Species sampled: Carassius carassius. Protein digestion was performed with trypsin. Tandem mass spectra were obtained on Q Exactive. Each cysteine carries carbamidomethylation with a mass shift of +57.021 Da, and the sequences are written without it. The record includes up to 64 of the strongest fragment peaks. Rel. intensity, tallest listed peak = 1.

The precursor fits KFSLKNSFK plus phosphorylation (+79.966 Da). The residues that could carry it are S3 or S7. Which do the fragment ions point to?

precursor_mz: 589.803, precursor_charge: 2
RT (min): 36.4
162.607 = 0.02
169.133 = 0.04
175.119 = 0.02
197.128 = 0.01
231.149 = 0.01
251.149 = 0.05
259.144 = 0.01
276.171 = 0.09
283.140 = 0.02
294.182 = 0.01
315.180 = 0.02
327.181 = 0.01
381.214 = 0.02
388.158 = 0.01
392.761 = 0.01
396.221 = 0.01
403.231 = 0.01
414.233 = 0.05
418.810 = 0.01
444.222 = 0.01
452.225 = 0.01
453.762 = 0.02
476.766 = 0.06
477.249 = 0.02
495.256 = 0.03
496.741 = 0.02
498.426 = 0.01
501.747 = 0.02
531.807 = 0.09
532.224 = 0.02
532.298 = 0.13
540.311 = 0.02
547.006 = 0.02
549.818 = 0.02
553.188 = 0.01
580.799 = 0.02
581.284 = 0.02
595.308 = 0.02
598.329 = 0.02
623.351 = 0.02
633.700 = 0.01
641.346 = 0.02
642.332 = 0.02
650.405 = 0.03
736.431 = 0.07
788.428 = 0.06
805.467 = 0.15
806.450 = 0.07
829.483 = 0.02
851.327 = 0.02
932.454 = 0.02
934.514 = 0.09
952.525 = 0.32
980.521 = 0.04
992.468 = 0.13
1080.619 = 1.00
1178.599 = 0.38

The modified residue is S3: KFS[+79.9663]LKNSFK. y4 at 495.256, y5 at 623.351 and y6 at 736.431: consistent with S3, not with S7.

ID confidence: high
Peak annotations: 259.144 b2-NH3, 276.171 b2, 294.182 y2, 381.214 y3, 403.231 y7-H3PO4²⁺, 452.225 y7²⁺, 476.766 y8-H3PO4²⁺, 477.249 y4-H2O, 495.256 y4, 580.799 precursor-H2O²⁺, 581.284 precursor-NH3²⁺, 623.351 y5, 736.431 y6, 934.514 b8-H3PO4, 952.525 y8-H3PO4, 1178.599 precursor